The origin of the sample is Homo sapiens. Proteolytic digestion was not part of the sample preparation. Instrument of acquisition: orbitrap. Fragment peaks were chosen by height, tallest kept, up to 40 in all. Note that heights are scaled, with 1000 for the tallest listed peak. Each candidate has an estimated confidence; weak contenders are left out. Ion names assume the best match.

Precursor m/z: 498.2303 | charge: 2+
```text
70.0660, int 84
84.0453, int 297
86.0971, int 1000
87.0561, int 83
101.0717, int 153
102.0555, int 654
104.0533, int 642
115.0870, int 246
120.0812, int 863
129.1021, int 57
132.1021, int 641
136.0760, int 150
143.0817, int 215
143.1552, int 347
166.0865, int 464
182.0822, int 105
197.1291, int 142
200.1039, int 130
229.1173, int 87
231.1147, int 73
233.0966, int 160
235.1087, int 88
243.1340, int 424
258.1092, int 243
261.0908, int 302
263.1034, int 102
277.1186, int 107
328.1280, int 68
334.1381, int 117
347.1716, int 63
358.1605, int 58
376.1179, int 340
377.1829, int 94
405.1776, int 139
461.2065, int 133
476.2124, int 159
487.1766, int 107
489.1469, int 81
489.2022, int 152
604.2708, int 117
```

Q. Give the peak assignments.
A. 132.1021: y1; 143.0817: b2; 258.1092: b3; 405.1776: b4; 476.2124: b5; 604.2708: b6; 243.1340: y2-H2O; 115.0870: a2; 377.1829: a4; 200.1039: AQ internal; 233.0966: ME-CO internal; 235.1087: DF-CO internal; 261.0908: ME internal; 263.1034: DF internal; 334.1381: ADF internal; 347.1716: FAQ internal; 84.0453: imm E-H2O; 86.0971: imm L/I; 101.0717: imm Q; 102.0555: imm E; 104.0533: imm M; 120.0812: imm F

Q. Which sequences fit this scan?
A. AADFAQMEL
P(correct): 99%
Next best: -